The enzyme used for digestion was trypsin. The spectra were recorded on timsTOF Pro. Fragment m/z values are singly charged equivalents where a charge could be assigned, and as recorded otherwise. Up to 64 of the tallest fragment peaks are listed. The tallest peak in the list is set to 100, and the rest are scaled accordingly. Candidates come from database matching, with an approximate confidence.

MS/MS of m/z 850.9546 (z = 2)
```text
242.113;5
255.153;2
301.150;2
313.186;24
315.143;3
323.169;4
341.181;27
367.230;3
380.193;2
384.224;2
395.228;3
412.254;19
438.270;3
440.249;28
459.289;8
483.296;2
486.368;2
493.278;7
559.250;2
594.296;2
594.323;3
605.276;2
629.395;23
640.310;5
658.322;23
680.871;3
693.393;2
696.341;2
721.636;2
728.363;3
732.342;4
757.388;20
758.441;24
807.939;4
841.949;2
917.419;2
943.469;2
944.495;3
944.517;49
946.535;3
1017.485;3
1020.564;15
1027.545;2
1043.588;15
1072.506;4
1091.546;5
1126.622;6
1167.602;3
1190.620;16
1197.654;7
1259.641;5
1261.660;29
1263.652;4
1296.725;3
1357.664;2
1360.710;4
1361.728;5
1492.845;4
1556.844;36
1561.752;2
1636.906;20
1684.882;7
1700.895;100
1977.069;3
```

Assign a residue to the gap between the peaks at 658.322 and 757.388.
For a gap of 99.066, the match is valine (V), with residue mass 99.068.

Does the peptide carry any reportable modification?
Yes. Modification(s): oxidation on M7.

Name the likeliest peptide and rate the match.
SGPVVAM[Oxidation]VWEGLNVVK, 0.99

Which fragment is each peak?
y4+	459.289
y6+ +GL	629.395
y7+ +E	758.441
y8+ +W	944.517
y9+ +V	1043.588
y10+ +M[Oxidation]	1190.620
y11+ +A	1261.660
y12+ +V	1360.710
y12++	680.871
y14+ +PV	1556.844
b3+ +SGP	242.113
b4+ +V	341.181
b5+ +V	440.249
b7+ +AM[Oxidation]	658.322
b8+ +V	757.388
b9+ +W	943.469
b10+ +E	1072.506
y10-CH4SO+	1126.622
y11-CH4SO+	1197.654
y12-CH4SO+	1296.725
y14-CH4SO+	1492.845
b4-H2O+	323.169
b6-H2O+	493.278
b7-CH4SO+	594.323
b7-H2O+	640.310
b8-CH4SO+	693.393
a4+	313.186
a5+	412.254
precursor-H2O++	841.949
precursor+	1700.895
internal PVVA	367.230
internal GLNV	384.224

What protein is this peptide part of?
Nucleoside diphosphate kinase A (Nme1, P15532), residues 70 to 85; number of other genes with the same peptide: 3.

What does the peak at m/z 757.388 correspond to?
m/z 757.388: b8+, the first 8 residues (SGPVVAMV), charge 1+.

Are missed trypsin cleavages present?
No, none.